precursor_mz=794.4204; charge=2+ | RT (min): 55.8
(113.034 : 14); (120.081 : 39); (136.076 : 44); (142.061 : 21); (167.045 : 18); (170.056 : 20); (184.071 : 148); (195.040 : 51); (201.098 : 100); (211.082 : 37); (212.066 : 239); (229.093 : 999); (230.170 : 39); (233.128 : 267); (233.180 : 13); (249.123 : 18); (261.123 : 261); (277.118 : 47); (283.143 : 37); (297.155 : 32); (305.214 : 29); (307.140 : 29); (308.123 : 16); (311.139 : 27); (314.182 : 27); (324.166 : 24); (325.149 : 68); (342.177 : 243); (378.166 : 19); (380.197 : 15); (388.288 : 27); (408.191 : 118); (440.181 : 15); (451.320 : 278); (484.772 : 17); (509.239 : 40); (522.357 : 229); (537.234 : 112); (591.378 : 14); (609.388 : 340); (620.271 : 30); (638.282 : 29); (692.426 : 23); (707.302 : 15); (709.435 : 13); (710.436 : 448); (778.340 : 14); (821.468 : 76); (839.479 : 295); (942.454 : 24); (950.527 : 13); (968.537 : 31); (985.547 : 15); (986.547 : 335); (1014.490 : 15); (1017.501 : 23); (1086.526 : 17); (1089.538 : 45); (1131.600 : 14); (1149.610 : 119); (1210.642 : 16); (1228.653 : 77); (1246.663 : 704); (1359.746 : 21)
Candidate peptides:
* NNIPYFETSAK[+304.2071] (confidence 0.99)
Modifications: a TMTpro tag on K11; Chemical formula: C66[13C]7H111N15[15N]2O22; Explained intensity: 89%; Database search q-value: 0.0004; Order not shown by the fragments: none
Annotation: immonium F = 120.081; immonium Y = 136.076; a2 = 201.098; b2-H2O = 211.082; b2-NH3 = 212.066; b2 = 229.093; internal PY-CO = 233.128; internal FE-CO = 249.123; internal PY = 261.123; internal FE = 277.118; internal YF-CO = 283.143; intact tag = 305.214; internal YF = 311.139; a3 = 314.182; b3-H2O = 324.166; b3-NH3 = 325.149; b3 = 342.177; internal FET = 378.166; internal PYF = 408.191; internal YFE = 440.181; y1 = 451.320; y6-H2O++ = 484.772; y2 = 522.357; internal PYFE = 537.234; y3-H2O = 591.378; y3 = 609.388; internal PYFET = 638.282; y4-H2O = 692.426; y4 = 710.436; y5-H2O = 821.468; y5 = 839.479; y6-H2O = 968.537; y6 = 986.547; y7-H2O = 1131.600; y7 = 1149.610; y8-H2O = 1228.653; y8 = 1246.663; y9 = 1359.746

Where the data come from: The sample was obtained from Rattus norvegicus. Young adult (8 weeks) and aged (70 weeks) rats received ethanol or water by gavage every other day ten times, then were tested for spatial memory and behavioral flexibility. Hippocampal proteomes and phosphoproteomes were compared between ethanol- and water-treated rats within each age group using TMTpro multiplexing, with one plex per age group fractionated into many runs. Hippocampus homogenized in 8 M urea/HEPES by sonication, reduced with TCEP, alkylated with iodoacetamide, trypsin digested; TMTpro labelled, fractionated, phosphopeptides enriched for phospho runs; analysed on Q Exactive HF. The enzyme used for digestion was trypsin. Spectrometer: Q Exactive HF.